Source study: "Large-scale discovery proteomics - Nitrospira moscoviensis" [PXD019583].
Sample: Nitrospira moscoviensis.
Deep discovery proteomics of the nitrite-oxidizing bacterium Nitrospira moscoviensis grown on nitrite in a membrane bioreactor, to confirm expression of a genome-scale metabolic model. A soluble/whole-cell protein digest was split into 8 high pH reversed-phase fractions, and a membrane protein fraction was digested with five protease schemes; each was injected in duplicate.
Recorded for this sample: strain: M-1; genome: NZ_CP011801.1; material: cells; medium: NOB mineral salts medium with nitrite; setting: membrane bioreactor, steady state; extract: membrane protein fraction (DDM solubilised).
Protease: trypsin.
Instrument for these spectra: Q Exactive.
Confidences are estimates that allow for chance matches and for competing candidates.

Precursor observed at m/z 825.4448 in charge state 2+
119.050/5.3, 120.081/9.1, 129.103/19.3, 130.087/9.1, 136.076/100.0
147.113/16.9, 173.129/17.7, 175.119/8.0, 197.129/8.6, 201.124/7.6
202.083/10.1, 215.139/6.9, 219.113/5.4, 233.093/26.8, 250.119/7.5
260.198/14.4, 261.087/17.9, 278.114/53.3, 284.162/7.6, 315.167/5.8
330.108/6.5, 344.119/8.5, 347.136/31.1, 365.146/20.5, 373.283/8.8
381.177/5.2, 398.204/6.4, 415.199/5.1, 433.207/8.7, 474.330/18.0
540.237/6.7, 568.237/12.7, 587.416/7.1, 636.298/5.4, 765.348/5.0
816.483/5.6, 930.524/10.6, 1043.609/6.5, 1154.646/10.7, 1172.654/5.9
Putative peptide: YNSLT(+27.99)INNDITLLK 0.90
Monoisotopic mass: 1648.8672 Da
Error: +4.8 ppm
Share of listed intensity explained: 78%
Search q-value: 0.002
Residues whose order the peaks leave open: Y1-N2, N8-D9
Annotated peaks: y1+ 147.113; y2+ 260.198; y3+ 373.283; y4+ 474.330; y5+ 587.416; y7+ 816.483; y8+ 930.524; y9+ 1043.609; y10+ 1172.654; b2+ 278.114; b3+ 365.146; y1-H2O+ 129.103; y1-NH3+ 130.087; y10-H2O+ 1154.646; b2-NH3+ 261.087; b3-H2O+ 347.136; a2+ 250.119; SL-CO internal 173.129; IT-H2O internal 197.129; SL internal 201.124; NS internal 202.083; IT internal 215.139; NSL internal 315.167; NND internal 344.119; imm Y 136.076